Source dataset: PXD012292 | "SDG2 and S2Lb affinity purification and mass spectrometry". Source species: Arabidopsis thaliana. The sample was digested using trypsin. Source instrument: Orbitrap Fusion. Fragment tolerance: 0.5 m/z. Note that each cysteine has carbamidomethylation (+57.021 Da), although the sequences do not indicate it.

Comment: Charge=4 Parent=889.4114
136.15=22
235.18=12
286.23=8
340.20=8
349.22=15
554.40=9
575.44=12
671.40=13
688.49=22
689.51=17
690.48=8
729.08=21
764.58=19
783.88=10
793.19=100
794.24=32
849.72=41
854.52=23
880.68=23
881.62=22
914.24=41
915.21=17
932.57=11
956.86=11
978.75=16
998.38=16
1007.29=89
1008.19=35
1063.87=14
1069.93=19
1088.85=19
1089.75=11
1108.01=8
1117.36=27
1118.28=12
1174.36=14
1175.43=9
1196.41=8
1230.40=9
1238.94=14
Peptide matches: {"YANPEIMIM[+15.9949]ENGYGEELGASDSVAVGTADHNRK": "75%", "YANPEIM[+15.9949]IMENGYGEELGASDSVAVGTADHNRK": "20%"}
The site of the modification is ambiguous.
Annotation, assuming the first:
136.15=22 Imm-Y
235.18=12 b(2)
286.23=8 y(2)-NH3
340.20=8 ?
349.22=15 b(3)
554.40=9 y(4)
575.44=12 b(5)
671.40=13 b(6)-NH3
688.49=22 b(6)
689.51=17 ?
690.48=8 ?
729.08=21 y(14)²⁺
764.58=19 y(15)²⁺
783.88=10 y(16)-H2O²⁺
793.19=100 y(16)²⁺
794.24=32 ?
849.72=41 y(17)²⁺
854.52=23 ?
880.68=23 ?
881.62=22 ?
914.24=41 y(18)²⁺
915.21=17 ?
932.57=11 b(8)
956.86=11 ?
978.75=16 y(19)²⁺
998.38=16 ?
1007.29=89 y(20)²⁺
1008.19=35 ?
1063.87=14 ?
1069.93=19 ?
1088.85=19 y(21)²⁺
1089.75=11 ?
1108.01=8 y(22)-H2O²⁺
1117.36=27 y(22)²⁺
1118.28=12 ?
1174.36=14 y(23)²⁺
1175.43=9 ?
1196.41=8 ?
1230.40=9 ?
1238.94=14 y(24)²⁺